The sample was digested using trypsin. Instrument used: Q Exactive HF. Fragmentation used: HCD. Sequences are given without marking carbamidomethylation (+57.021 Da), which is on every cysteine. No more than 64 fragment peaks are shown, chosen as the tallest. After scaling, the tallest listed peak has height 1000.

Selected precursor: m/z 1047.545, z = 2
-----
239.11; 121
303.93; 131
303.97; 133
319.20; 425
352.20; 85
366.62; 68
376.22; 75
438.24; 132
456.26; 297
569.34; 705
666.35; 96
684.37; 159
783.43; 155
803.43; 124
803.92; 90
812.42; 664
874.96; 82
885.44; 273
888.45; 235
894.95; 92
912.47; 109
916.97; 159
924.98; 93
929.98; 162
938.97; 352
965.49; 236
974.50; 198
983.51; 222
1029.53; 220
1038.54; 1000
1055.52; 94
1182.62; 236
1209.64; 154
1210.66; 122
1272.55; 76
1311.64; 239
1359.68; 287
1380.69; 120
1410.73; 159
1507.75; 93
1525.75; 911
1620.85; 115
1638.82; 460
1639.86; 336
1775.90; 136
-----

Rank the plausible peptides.
* EILDSRGNPTVEVDLHTAK, high

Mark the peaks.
{"1038.54": "p-H2O++", "1525.75": "b14", "569.34": "y5", "812.42": "y15++", "1638.82": "b15", "319.20": "y3", "938.97": "b17++", "456.26": "y4", "885.44": "b8", "1311.64": "b12", "1182.62": "b11", "965.49": "b18-H2O++", "888.45": "b16++", "974.50": "b18++", "929.98": "b17-H2O++", "1410.73": "b13", "684.37": "y6", "783.43": "y7", "1209.64": "y11", "1775.90": "b16", "438.24": "y4-H2O", "803.43": "y15-H2O++", "239.11": "HT internal", "1380.69": "y13", "1620.85": "b15-H2O", "912.47": "y8", "666.35": "y6-H2O", "1507.75": "b14-H2O", "803.92": "y15-NH3++", "352.20": "LHT internal"}

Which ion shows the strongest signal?
m/z 1038.54 = p-H2O++; the whole peptide after loss of water.

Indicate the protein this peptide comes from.
Beta-enolase (Eno3, P21550), residues 10 to 28.

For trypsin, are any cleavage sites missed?
Yes: after R6 (1 in all).

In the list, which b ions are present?
b8, b11, b12, b13, b14, b15, b16, b17 and b18.